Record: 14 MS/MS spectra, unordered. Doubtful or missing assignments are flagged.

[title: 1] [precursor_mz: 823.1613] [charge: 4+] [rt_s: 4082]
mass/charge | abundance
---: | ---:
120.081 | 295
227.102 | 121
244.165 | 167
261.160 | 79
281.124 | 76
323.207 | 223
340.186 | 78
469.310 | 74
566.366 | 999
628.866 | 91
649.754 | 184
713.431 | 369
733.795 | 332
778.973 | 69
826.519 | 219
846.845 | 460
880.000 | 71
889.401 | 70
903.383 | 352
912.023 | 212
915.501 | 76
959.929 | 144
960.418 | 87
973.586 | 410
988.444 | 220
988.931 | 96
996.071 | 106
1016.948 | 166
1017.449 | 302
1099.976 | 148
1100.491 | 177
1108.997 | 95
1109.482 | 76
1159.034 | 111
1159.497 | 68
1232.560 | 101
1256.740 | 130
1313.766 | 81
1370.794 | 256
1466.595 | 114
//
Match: [+42.0106]-C[+57.0215]DKTHTC[+57.0215]PPC[+57.0215]PAPELLGGPSVFLFPPKPK, probability 90%
Assigned peaks: imm F at 120.081, int PE at 227.102, y2 at 244.165, int FL at 261.160, int PPK at 323.207, int PEL at 340.186, y4 at 469.310, y5 at 566.366, y11++ at 628.866, y6 at 713.431, y7 at 826.519, y17++ at 912.023, b16++ at 960.418, y8 at 973.586, b17++ at 988.931, y19++ at 996.071, b18++ at 1017.449, b20-H2O++ at 1100.491, b20++ at 1109.482, b21++ at 1159.034, b22++ at 1232.560, y11 at 1256.740, y12 at 1313.766, y13 at 1370.794

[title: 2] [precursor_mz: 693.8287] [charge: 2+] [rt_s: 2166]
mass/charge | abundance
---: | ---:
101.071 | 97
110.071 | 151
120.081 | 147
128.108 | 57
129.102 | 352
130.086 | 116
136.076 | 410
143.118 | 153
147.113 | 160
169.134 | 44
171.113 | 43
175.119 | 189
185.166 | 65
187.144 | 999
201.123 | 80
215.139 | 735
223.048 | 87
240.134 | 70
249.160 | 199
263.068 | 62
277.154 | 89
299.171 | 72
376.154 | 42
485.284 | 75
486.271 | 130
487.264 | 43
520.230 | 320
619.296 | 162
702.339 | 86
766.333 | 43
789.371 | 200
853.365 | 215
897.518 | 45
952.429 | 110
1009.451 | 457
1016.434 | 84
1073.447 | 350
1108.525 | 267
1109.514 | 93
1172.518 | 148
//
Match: TLVGYSM[+15.9949]VGC[+57.0215]QR, probability 99%
Assigned peaks: imm Q at 101.071, imm Y at 136.076, y1 at 175.119, a2 at 187.144, b2 at 215.139, y4 at 520.230, y5 at 619.296, y6-CH4SO at 702.339, y6 at 766.333, y7-CH4SO at 789.371, y7 at 853.365, y8-CH4SO at 952.429, y9-CH4SO at 1009.451, y8 at 1016.434, y9 at 1073.447, y10-CH4SO at 1108.525, y10 at 1172.518

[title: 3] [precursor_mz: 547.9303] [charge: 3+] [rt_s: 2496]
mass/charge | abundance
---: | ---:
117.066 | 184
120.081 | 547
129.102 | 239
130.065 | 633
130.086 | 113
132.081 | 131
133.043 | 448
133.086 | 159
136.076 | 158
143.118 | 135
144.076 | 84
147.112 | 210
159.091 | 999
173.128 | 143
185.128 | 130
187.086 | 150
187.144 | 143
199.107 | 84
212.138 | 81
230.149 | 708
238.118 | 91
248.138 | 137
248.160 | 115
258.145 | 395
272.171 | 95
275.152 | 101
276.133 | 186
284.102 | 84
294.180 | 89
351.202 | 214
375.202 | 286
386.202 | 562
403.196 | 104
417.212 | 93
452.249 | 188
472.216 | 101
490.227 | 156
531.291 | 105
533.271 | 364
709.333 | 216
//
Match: [+43.0058]-TIQFVDWC[+57.0215]PTGFK, probability 99%
Assigned peaks: a1 at 117.066, imm F at 120.081, y1-H2O at 129.102, y1-NH3 at 130.086, imm C(cam) at 133.043, y1 at 147.112, imm W at 159.091, int PT at 199.107, a2 at 230.149, int QF-CO at 248.138, b2 at 258.145, y5++ at 275.152, int QF at 276.133, y2 at 294.180, y3 at 351.202, int QFV at 375.202, b3 at 386.202, int PTGF at 403.196, y4 at 452.249, int QFVD at 490.227, y5-H2O at 531.291, b4 at 533.271, y6 at 709.333

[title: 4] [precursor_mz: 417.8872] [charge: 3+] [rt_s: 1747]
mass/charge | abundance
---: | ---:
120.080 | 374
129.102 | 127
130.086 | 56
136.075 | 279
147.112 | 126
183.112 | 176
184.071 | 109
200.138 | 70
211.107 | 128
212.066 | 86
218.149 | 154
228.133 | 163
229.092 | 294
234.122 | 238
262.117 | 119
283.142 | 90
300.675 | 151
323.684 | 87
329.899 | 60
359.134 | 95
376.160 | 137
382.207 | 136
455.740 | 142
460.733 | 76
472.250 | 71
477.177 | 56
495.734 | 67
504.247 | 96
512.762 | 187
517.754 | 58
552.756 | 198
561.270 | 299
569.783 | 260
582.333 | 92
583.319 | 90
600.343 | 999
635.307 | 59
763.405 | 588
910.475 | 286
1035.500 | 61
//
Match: LNNFYPREAK, probability 99%
Assigned peaks: imm F at 120.080, y1-H2O at 129.102, y1-NH3 at 130.086, imm Y at 136.075, y1 at 147.112, a2 at 200.138, b2-NH3 at 211.107, y2 at 218.149, b2 at 228.133, int NN at 229.092, int NF-CO at 234.122, int NF at 262.117, y5++ at 300.675, int NNF at 376.160, y6++ at 382.207, y7++ at 455.740, y8-NH3++ at 504.247, y8++ at 512.762, b8++ at 517.754, y9-NH3++ at 561.270, y9++ at 569.783, y5-H2O at 582.333, y5-NH3 at 583.319, y5 at 600.343, y6 at 763.405, y7 at 910.475

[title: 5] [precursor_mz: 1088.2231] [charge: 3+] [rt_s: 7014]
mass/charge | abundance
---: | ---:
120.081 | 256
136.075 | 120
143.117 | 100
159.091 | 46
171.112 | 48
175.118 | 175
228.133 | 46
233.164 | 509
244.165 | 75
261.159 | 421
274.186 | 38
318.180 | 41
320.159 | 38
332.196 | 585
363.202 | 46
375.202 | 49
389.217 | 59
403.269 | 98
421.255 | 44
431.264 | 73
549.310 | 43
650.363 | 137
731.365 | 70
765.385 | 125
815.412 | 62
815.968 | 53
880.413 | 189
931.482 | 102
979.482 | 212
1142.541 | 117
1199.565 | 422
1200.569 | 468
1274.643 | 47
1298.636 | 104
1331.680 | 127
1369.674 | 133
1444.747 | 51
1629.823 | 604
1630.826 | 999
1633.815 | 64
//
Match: [+43.0058]-FYTSVSRPGRGEPRFIAVGYVDDTQFVR, probability 90%
Assigned peaks: imm F at 120.081, imm Y at 136.075, int AV-CO at 143.117, int AV at 171.112, y1 at 175.118, int AVG at 228.133, int FI-CO at 233.164, int FI at 261.159, y2 at 274.186, int VGY at 320.159, int FIA at 332.196, int QFV at 375.202, y3 at 421.255, int FIAV at 431.264, y4 at 549.310, y5 at 650.363, y6 at 765.385, y14++ at 815.412, y7 at 880.413, y8 at 979.482, y9 at 1142.541, y10 at 1199.565, y10 iso1 at 1200.569, y11 at 1298.636, y12 at 1369.674, y14 at 1629.823, y14 iso1 at 1630.826, b14 at 1633.815

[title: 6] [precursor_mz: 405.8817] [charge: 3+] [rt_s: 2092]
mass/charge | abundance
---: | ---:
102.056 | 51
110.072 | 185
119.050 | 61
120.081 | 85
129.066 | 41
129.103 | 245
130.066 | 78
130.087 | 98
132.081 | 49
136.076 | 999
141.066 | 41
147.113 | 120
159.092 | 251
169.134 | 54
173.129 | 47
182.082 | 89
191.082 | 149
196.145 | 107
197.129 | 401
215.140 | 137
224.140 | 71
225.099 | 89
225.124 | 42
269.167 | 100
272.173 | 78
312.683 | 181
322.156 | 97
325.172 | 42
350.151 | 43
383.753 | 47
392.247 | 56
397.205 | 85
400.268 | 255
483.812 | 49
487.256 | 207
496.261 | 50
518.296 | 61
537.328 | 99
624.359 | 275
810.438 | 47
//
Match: Q[+0.9840]LYWSHPRK, probability 85%; else QLYWSHPRK isolated at M+1, probability 15%
Assigned peaks (first sequence): a1 at 102.056, imm H at 110.072, y1-H2O at 129.103, y1-NH3 at 130.087, imm Y at 136.076, y1 at 147.113, imm W at 159.092, a2 at 215.140, int SH at 225.099, b2-H2O at 225.124, y4++ at 269.167, y5++ at 312.683, int YW-CO at 322.156, y7+++ at 325.172, int YW at 350.151, y3 at 400.268, y7++ at 487.256, y4 at 537.328, y5 at 624.359, y6 at 810.438

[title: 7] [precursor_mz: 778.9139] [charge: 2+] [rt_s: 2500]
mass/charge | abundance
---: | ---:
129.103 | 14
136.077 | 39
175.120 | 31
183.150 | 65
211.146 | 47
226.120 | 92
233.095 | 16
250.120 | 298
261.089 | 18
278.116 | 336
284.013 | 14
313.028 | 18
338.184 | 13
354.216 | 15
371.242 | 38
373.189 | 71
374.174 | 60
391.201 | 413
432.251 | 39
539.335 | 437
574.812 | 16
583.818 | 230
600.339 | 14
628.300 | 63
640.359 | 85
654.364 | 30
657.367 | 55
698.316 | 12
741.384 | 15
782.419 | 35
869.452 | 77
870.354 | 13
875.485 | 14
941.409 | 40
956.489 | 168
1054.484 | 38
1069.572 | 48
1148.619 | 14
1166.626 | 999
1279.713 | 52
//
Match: NYLPLSSQDPAPVR, probability 99%
Assigned peaks: imm Y at 136.077, y1 at 175.120, int LP-CO at 183.150, int LP at 211.146, a2 at 250.120, b2-NH3 at 261.089, b2 at 278.116, y3-NH3 at 354.216, y3 at 371.242, b3-H2O at 373.189, b3-NH3 at 374.174, b3 at 391.201, y5 at 539.335, y11-H2O++ at 574.812, y11++ at 583.818, int PLSSQD at 628.300, y12++ at 640.359, y6 at 654.364, y7 at 782.419, y8 at 869.452, y9 at 956.489, y10 at 1069.572, y11-H2O at 1148.619, y11 at 1166.626, y12 at 1279.713

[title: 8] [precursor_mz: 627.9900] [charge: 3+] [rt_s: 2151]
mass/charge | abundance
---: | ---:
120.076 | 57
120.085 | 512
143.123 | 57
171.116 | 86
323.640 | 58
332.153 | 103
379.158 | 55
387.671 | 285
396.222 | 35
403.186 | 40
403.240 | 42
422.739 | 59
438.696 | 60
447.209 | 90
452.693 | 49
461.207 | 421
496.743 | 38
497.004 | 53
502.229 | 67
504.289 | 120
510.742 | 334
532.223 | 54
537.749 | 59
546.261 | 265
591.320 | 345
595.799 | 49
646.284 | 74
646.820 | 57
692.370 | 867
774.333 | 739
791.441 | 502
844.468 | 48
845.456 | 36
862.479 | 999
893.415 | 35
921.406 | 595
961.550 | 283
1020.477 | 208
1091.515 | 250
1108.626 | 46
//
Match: KMDENRFVAVTSTNAAK, probability 90%
Assigned peaks: imm F at 120.085, int VA at 171.116, y8++ at 396.222, y4 at 403.240, y9-H2O++ at 422.739, b8-NH3++ at 502.229, y5 at 504.289, b8++ at 510.742, b9-NH3++ at 537.749, b9++ at 546.261, y6 at 591.320, b10++ at 595.799, y7 at 692.370, y8 at 791.441, y9-H2O at 844.468, y9-NH3 at 845.456, y9 at 862.479, y10 at 961.550, b8 at 1020.477, b9 at 1091.515, y11 at 1108.626

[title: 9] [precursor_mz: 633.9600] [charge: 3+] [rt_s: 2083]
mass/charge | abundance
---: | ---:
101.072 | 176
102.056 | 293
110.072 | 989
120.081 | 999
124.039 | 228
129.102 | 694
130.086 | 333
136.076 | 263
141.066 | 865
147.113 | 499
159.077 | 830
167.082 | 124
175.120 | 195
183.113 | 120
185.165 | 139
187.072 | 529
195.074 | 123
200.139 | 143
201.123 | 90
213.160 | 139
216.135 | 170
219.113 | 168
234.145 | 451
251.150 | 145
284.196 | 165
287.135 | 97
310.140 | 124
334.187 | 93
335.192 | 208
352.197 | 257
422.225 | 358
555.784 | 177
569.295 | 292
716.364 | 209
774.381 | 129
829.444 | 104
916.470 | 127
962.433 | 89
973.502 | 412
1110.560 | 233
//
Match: [+42.0106]-EMMDLQHGSLFFSTSK, probability 99%
Assigned peaks: imm Q at 101.072, imm E at 102.056, imm H at 110.072, imm F at 120.081, y1-H2O at 129.102, y1-NH3 at 130.086, y1 at 147.113, int SL-H2O at 183.113, int SL at 201.123, y2-H2O at 216.135, y2 at 234.145, y3 at 335.192, y4 at 422.225, y10++ at 555.784, y5 at 569.295, y6 at 716.364, y7 at 829.444, y9 at 973.502, y10 at 1110.560

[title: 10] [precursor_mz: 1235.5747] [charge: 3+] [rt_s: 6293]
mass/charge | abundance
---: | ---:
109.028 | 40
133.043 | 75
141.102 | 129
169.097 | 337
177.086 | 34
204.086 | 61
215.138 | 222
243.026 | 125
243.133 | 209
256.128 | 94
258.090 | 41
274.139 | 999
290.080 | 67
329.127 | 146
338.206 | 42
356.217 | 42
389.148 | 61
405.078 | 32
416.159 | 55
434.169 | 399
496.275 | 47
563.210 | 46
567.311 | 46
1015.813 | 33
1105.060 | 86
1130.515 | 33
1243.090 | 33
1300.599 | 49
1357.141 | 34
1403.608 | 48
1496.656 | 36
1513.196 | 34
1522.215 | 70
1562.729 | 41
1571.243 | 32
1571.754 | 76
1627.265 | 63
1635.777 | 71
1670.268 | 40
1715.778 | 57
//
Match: EILGTAQSVGC[+57.0215]NVDGRHPHDIIDDINSGAVEC[+57.0215]PAS isolated at M+1, probability 90%
Assigned peaks: imm C(cam) at 133.043, int PA-CO at 141.102, int PA at 169.097, y2 at 177.086, a2 at 215.138, b2 at 243.133, y3-H2O at 256.128, int C[+57.0215]P at 258.090, y3 at 274.139, int EC[+57.0215] at 290.080, int C[+57.0215]PA at 329.127, b3-H2O at 338.206, b3 at 356.217, int VEC[+57.0215] at 389.148, y4-H2O at 416.159, y4 at 434.169, b5-H2O at 496.275, y5 at 563.210, b6-H2O at 567.311, y21++ at 1130.515, b23++ at 1243.090, b24++ at 1300.599, b25++ at 1357.141, b29-NH3++ at 1513.196, b30-NH3++ at 1562.729, b30++ at 1571.243, b30++ iso1 at 1571.754, b31-NH3++ at 1627.265, b31++ at 1635.777, b32++ at 1715.778

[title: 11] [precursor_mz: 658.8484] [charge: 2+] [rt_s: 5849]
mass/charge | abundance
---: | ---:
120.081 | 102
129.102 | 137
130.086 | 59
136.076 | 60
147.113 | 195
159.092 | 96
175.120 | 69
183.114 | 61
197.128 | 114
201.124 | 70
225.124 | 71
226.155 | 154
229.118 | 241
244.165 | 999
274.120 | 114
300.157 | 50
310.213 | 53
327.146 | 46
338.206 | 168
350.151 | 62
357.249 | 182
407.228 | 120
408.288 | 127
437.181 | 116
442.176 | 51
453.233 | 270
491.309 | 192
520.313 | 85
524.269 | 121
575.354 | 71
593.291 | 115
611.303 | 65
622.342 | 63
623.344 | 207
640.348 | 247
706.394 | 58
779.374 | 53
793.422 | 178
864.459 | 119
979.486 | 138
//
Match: [-17.0265]-QLLDASWYLPK, probability 99%
Assigned peaks: y1-H2O at 129.102, y1-NH3 at 130.086, imm Y at 136.076, y1 at 147.113, imm W at 159.092, a2 at 197.128, int LD-CO at 201.124, b2 at 225.124, y2-H2O at 226.155, int LD at 229.118, y2 at 244.165, int SW at 274.120, int LDA at 300.157, a3 at 310.213, b3 at 338.206, int WY at 350.151, y3 at 357.249, int SWY at 437.181, b4 at 453.233, y4 at 520.313, b5 at 524.269, b6-H2O at 593.291, b6 at 611.303, y5 at 706.394, b7-H2O at 779.374, y6 at 793.422, y7 at 864.459, y8 at 979.486

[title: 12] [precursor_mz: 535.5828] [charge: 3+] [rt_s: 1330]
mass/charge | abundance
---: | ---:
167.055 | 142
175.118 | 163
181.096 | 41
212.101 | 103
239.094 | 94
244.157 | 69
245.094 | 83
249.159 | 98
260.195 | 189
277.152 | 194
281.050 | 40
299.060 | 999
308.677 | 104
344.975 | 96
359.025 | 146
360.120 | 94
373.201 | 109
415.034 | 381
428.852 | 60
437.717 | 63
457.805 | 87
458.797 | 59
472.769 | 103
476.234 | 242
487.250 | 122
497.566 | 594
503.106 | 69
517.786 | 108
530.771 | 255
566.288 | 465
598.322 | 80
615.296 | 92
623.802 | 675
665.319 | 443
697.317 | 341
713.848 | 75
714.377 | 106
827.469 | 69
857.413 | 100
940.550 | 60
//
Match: GGPM[+15.9949]DASVEEEGVRR, probability 99%
Assigned peaks: y1 at 175.118, b3 at 212.101, y4++ at 244.157, y5++ at 308.677, int PM[+15.9949]D at 360.120, y6++ at 373.201, y7++ at 437.717, y8++ at 487.250, y13+++ at 497.566, y9++ at 530.771, y10++ at 566.288, y11-NH3++ at 615.296, y11++ at 623.802, y12-CH4SO++ at 665.319, y12++ at 697.317, y7-NH3 at 857.413

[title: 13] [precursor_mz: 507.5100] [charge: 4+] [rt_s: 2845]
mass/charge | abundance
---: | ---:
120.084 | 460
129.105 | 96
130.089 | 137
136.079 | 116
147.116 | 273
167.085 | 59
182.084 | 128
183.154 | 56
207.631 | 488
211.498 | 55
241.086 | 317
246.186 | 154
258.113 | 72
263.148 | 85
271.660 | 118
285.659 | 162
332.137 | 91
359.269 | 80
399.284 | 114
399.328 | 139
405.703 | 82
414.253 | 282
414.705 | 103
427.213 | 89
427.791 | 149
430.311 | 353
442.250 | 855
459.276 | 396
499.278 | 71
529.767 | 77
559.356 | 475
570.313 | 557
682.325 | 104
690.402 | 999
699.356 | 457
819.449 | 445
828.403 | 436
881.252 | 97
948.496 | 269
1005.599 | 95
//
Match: ISEWHKGIQEEMEALVK, probability 60%
Assigned peaks: y2 at 246.186, y5-NH3++ at 271.660, y3 at 359.269, y9-H2O++ at 529.767, y5 at 559.356

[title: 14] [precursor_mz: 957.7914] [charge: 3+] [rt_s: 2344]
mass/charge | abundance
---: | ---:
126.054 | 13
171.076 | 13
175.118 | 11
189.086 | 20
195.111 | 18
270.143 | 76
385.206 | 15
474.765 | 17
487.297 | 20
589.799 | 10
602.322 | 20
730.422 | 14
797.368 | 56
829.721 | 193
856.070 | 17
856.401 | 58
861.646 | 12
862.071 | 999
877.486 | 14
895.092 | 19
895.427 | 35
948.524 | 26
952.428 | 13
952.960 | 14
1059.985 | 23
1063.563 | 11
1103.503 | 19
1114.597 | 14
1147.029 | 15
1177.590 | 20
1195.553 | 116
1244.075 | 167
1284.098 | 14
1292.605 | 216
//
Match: STVPPPSSGSAGGGGGGGGGGGVNDAFKDALQR, probability 99%
Assigned peaks: b2-H2O at 171.076, y1 at 175.118, b2 at 189.086, b3-H2O at 270.143, b4 at 385.206, y8++ at 474.765, y4 at 487.297, y5 at 602.322, y6 at 730.422, y30+++ at 862.071, y7 at 877.486, y31+++ at 895.092, y20++ at 895.427, y8 at 948.524, y25++ at 1059.985, y26++ at 1103.503, y27++ at 1147.029, y10 at 1177.590, y28++ at 1195.553, y29++ at 1244.075, y30-NH3++ at 1284.098, y30++ at 1292.605

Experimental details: Organism(s): Homo sapiens. Fragmentation method: HCD.